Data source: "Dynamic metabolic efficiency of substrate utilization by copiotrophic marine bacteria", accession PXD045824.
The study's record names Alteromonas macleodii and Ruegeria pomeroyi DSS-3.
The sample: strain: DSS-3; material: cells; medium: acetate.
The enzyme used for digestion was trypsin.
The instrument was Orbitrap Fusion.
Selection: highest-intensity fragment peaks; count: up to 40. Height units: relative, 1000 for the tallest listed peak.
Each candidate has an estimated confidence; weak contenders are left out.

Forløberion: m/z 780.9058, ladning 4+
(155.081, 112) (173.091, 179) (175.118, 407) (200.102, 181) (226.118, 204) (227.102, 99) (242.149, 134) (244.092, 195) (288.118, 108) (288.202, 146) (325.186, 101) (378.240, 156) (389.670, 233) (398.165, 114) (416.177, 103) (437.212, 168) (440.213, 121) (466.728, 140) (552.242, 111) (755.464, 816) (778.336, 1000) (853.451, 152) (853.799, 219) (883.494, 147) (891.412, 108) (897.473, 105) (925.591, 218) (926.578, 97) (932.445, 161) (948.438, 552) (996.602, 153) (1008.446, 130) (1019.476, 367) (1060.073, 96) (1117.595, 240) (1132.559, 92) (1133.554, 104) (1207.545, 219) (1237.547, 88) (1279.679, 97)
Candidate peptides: {"TADGAFPGAVDAAALFQQTAAQAGIPLEIKR and a sodium ion in place of a proton (+21.982 Da), position not fixed by the fragments": "about even, 40%"}
Neutral mass: 3119.594 Da
Interpreted peaks:
155.081: b2-H2O
173.091: b2
175.118: y1
226.118: int PGA
242.149: int AGI
244.092: int ADG
288.118: b3
325.186: int PGAV
378.240: y6(2+)
398.165: b5-H2O
416.177: b5
755.464: y6
853.451: y25(3+)
925.591: y8
996.602: y9
1117.595: y21(2+)
1237.547: b14
1279.679: y25(2+)